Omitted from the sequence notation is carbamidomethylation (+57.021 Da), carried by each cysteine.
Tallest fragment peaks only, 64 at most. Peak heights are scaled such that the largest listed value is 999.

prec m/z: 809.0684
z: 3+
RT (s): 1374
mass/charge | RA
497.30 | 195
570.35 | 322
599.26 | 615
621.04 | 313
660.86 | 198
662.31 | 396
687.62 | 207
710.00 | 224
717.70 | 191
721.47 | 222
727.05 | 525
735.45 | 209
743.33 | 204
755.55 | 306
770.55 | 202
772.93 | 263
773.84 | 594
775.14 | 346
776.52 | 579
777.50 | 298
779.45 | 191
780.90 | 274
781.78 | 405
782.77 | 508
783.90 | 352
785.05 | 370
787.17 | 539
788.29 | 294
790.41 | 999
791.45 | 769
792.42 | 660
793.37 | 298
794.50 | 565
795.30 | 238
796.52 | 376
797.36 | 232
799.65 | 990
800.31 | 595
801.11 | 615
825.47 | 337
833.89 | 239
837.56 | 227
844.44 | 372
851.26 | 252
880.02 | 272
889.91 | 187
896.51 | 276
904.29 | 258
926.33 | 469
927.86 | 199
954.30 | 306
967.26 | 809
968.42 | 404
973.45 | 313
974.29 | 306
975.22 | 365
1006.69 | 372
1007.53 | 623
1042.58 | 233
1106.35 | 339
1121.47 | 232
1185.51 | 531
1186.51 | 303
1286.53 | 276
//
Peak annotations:
844.44 → y7
973.45 → y8 +E
1185.51 → y10 +PD
1286.53 → y11 +T
801.11 → y14^2 +AKD
710.00 → y19^3
599.26 → b6
825.47 → b8 +PE
896.51 → b9 +A
570.35 → b11^2 +KD
621.04 → b12^2 +T
727.05 → b14^2 +PD
1121.47 → b11-18
1186.51 → y10 13C
Top hit: RAAATQPEAKDTPDEPWAFPAR (prob. 0.90)
PTMs: none; Calculated monoisotopic mass: 2424.1822 Da; Precursor mass error: +0.5 ppm; Intensity explained: 22%; Backbone bonds with an ion: 8 of 21; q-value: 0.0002; Order not shown by the fragments: R1-A3, A4-Q6, P7-E8, K10-D11, P13-D14, P16-R22

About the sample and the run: Sample source (organism): Equus caballus. Enzymatic digestion was performed using trypsin. Instrument: Orbitrap Fusion. The fragment scans are low resolution (about ±0.5 m/z).